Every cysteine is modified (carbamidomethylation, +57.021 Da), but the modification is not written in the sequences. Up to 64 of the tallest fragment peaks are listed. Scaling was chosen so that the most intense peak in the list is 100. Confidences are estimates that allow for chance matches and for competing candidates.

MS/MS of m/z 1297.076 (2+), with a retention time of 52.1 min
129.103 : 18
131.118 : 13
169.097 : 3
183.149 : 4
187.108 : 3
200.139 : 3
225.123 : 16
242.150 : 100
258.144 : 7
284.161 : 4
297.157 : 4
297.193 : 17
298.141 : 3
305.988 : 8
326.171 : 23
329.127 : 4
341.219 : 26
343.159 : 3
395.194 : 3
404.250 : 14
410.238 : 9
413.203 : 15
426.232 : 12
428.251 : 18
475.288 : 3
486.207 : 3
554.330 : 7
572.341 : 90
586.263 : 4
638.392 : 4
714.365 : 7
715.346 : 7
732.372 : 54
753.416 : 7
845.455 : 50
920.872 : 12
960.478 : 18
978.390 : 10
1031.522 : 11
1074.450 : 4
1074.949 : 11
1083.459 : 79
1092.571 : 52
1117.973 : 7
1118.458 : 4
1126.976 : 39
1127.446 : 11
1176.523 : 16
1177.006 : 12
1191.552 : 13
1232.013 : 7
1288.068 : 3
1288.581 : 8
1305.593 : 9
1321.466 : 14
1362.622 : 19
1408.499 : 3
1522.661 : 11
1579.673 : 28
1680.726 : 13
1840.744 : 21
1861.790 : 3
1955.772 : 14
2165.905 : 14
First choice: IQVSPLDCTGCGNCADICPAKEK
Confidence in the match: confident
Elemental formula: C104H173N31O38S4; Calculated mass: 2592.1441 Da; Cleavages seen: 17 of 22; Precursor neutral mass: 2592.137 Da; Order taken from the database: I1-Q2, P5-L6, G10-C11, K21-K23
Matched peaks: 129.103: y1-H2O, 169.097: int PA, 187.108: int VS, 200.139: int AK, 225.123: b2-NH3, 242.150: b2, 258.144: y2-H2O, 284.161: int VSP, 297.193: int PAK, 326.171: int PLD, 329.127: int CPA, 341.219: b3, 404.250: y3, 410.238: b4-H2O, 413.203: int SPLD, 426.232: int PAKE, 428.251: b4, 475.288: y4, 554.330: y5-H2O, 572.341: y5, 638.392: b6, 714.365: y6-H2O, 715.346: y6-NH3, 732.372: y6, 753.416: b7, 845.455: y7, 920.872: y16²⁺, 960.478: y8, 978.390: y17²⁺, 1031.522: y9, 1074.450: y19-H2O²⁺, 1074.949: y19-NH3²⁺, 1083.459: y19²⁺, 1117.973: y20-H2O²⁺, 1118.458: y20-NH3²⁺, 1126.976: y20²⁺, 1191.552: y10, 1288.068: precursor-H2O²⁺, 1305.593: y11, 1362.622: y12, 1579.673: y14, 1680.726: y15, 1840.744: y16, 1861.790: b17, 1955.772: y17, 2165.905: y19

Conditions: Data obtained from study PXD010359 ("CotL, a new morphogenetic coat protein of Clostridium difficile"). Sample from Clostridioides difficile 630. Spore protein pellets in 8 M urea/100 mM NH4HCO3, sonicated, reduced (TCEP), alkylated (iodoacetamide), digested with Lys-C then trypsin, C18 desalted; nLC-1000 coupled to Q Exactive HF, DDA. Experimental condition: strain: 630; material: spores; extract: total spore proteins, urea 8 M. Enzymatic digestion was performed using trypsin. Fragmentation by HCD; spectra measured on Q Exactive HF.